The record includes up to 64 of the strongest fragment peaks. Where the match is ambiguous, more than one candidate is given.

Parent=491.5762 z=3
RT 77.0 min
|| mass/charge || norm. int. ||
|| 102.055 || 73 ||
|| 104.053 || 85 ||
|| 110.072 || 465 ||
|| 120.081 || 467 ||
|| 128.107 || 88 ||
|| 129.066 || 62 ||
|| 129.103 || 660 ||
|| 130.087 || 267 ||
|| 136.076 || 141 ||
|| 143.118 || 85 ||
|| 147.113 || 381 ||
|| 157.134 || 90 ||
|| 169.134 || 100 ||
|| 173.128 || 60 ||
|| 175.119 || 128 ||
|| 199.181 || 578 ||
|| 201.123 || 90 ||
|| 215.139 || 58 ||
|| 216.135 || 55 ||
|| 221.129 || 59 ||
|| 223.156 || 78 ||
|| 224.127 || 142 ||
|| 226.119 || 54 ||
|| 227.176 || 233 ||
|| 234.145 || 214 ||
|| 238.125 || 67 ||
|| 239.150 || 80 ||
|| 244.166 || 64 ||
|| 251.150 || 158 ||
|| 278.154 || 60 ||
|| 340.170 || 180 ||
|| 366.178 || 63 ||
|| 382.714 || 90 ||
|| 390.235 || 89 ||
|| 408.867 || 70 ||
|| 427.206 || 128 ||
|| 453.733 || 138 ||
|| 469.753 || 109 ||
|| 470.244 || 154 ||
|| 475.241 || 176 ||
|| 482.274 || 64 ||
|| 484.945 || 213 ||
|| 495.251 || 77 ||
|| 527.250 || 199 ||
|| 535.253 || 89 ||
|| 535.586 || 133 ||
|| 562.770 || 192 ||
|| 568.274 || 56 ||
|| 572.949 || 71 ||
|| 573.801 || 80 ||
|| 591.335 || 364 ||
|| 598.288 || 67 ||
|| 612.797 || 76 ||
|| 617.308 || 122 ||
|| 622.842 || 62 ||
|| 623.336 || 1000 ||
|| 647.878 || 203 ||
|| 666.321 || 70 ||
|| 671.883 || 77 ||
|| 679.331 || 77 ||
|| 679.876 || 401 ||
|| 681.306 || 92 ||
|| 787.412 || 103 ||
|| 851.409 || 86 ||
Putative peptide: HLSHFGINM[Oxidation]AAMK, confident, 99%
PTMs: oxidation on M9
Formula: C64H101N19O17S2
Intensity explained: 42%
Backbone bonds with an ion: 11 of 12
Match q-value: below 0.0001
Protein's organism: Drosophila melanogaster
Precursor neutral mass: 1471.707 Da
Order not fixed by the main ion series: H1-L2
Ions assigned: y1 147.113 | y2 278.154 | y6 681.306 | y8 851.409 | y10++ 568.274 | b2 251.150 | b4 475.241 | b4++ 238.125 | b6 679.331 | b6++ 340.170 | b8++ 453.733 | b9++ 527.250 | b10++ 562.770 | b11++ 598.288 | y1-H2O 129.103 | y1-NH3 130.087 | y6-CH4SO 617.308 | y8-CH4SO 787.412 | a2 223.156 | p-CH4SO+++ 470.244 | M immonium 104.053 | H immonium 110.072 | F immonium 120.081

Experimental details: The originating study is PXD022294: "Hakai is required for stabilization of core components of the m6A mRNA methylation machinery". Material from Drosophila melanogaster was analysed. Conditions of this sample: strain: S2R+; material: cells; genotype: control knockdown (lacZ dsRNA). Peptides were produced with trypsin as the protease. MS instrument: Q Exactive Plus | fragmentation: HCD.